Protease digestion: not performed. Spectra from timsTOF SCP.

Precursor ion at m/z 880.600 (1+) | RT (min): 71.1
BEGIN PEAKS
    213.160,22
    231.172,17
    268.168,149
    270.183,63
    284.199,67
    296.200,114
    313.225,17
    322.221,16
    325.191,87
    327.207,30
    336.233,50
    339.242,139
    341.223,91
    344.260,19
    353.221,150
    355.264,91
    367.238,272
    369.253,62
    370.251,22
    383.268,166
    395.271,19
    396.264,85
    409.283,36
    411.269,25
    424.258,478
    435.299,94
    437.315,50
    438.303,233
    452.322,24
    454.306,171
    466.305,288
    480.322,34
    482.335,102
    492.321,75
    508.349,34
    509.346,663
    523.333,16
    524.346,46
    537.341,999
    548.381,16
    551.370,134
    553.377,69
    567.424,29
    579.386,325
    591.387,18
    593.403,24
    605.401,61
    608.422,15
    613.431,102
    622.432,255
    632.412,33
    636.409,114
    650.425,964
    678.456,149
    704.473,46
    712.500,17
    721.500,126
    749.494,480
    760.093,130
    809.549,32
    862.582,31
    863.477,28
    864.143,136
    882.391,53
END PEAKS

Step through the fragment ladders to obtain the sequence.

Precursor record: m/z 880.600 | charge 1+ | neutral mass 879.593 Da.

y ions: C-terminus first, starting mass water plus a proton (19.018):
y2 231.172: +212.154 = a gap that fits L/I + V (order open)
y3 344.260: +113.088 = L/I
y(n) 613.431: +269.171 = a gap that fits L/I + R (order open)
y(n) 712.500: +99.069 = V
y(n) 809.549: +97.049 = P
From the last y ion up to MH+: 71.05 = A

b ladder as read from the N-terminus, with a proton (1.007) as the base:
b(n) 268.168: +267.161 = residues left unassigned
b(n) 367.238: +99.070 = V
b(n) 424.258: +57.020 = G
b(n) 537.341: +113.083 = L/I
b(n) 650.425: +113.084 = L/I
b(n) 749.494: +99.069 = V
From the last b ion to the whole peptide (MH+, less water): 113.10 = L/I

Peptide match APVVGILVL; calc. mass 879.579 Da. The ladders do not distinguish L from I.

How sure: probable
Marked peaks: b6 at 537.341, b7 at 650.425, a6 at 509.346, b8 at 749.494, b5 at 424.258, PVVGIL internal at 579.386, PVVGI internal at 466.305, b4 at 367.238, a7 at 622.432, VGIL internal at 383.268, PVVG internal at 353.221, b3 at 268.168, a4 at 339.242, a8 at 721.500, PVV internal at 296.200, y6 at 613.431, a5 at 396.264, GIL internal at 284.199, VGI internal at 270.183, VVGI internal at 369.253, b7-H2O at 632.412, y8 at 809.549, prec-H2O at 862.582, y2-H2O at 213.160, VVGI internal iso1 at 370.251, y3 at 344.260, y2 at 231.172, y7 at 712.500